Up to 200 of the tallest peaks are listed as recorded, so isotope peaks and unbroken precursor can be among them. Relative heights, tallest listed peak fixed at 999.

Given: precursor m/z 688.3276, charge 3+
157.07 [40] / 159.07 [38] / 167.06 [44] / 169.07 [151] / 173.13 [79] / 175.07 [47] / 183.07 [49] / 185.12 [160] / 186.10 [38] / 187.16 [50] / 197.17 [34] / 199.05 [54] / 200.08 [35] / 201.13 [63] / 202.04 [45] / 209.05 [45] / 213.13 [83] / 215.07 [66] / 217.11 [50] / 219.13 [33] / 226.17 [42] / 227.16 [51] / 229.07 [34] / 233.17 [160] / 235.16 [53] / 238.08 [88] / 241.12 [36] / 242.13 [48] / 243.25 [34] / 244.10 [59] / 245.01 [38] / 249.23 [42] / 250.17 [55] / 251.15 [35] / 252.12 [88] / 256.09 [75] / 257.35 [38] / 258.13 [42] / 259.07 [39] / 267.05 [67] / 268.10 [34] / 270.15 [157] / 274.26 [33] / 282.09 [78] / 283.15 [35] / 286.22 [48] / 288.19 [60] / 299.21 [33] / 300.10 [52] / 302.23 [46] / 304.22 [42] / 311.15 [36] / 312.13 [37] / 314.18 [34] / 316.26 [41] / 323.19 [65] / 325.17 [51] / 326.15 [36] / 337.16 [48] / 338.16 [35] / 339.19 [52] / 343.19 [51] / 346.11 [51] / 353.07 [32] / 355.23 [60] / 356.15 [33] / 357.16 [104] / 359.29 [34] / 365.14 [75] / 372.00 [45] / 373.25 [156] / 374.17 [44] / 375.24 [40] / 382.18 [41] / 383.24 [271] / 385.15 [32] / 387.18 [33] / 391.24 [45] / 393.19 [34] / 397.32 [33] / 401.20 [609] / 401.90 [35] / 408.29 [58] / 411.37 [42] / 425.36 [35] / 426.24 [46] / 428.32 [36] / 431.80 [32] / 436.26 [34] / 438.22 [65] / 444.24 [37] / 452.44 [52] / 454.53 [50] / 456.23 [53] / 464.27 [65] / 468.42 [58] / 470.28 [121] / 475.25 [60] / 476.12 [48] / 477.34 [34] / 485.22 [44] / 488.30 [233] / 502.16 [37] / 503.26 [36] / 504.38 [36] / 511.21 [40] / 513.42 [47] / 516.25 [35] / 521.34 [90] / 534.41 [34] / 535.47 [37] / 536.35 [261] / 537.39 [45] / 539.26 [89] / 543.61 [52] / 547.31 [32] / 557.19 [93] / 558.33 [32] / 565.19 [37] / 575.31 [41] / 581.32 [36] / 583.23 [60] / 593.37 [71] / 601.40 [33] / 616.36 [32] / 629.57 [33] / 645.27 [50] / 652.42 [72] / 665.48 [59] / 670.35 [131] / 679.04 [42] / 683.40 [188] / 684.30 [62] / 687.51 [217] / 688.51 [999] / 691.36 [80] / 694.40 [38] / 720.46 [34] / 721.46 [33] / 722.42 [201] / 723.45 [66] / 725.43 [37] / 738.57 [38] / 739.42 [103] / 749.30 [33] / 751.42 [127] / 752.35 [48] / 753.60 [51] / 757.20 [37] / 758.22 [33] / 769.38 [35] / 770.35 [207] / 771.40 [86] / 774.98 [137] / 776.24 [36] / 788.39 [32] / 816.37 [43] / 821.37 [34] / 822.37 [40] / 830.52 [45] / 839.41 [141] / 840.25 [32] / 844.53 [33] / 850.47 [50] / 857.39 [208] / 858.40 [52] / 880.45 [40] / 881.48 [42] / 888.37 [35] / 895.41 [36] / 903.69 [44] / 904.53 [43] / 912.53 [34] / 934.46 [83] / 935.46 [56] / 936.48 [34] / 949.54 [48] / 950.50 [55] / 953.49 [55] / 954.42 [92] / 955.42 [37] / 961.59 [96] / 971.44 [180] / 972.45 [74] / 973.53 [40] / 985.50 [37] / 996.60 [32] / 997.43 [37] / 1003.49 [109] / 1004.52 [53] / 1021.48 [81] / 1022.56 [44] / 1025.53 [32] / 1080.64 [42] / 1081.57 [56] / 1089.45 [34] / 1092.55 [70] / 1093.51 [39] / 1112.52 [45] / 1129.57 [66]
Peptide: K[Label:13C(6)15N(2)]LDVEEPDSANSSFYSTR[Label:13C(6)15N(4)] - 99%
Theoretical neutral mass: 2061.9610 Da
Mass error: -0.0 ppm
Share of listed intensity explained: 24%
Cleavages seen: 15 of 17
Protein's organism: Homo sapiens
Measured neutral mass: 2061.961 Da
Order taken from the database: K1-L2, P7-D8
Fragment assignments: [(185.12, "y1"), (286.22, "y2"), (373.25, "y3"), (536.35, "y4"), (683.40, "y5"), (770.35, "y6"), (857.39, "y7"), (971.44, "y8"), (1129.57, "y10"), (250.17, "b2"), (365.14, "b3"), (464.27, "b4"), (593.37, "b5"), (722.42, "b6"), (934.46, "b8"), (1021.48, "b9"), (1092.55, "b10"), (355.23, "y3-H2O"), (839.41, "y7-H2O"), (953.49, "y8-H2O"), (954.42, "y8-NH3"), (1003.49, "b9-H2O"), (374.17, "y3 13C"), (537.39, "y4 13C"), (684.30, "y5 13C"), (723.45, "b6 13C"), (771.40, "y6 13C"), (840.25, "y7-H2O 13C"), (858.40, "y7 13C"), (935.46, "b8 13C"), (955.42, "y8-NH3 13C"), (972.45, "y8 13C"), (1022.56, "b9 13C"), (1093.51, "b10 13C")]

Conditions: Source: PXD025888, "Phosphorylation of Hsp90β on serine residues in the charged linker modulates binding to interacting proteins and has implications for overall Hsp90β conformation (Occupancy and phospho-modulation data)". Species of origin: Homo sapiens. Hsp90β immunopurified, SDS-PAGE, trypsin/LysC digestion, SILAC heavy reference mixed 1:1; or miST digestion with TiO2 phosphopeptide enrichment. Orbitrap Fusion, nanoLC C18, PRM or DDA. Data were collected on Orbitrap Fusion. Fragment tolerance: 0.5 m/z.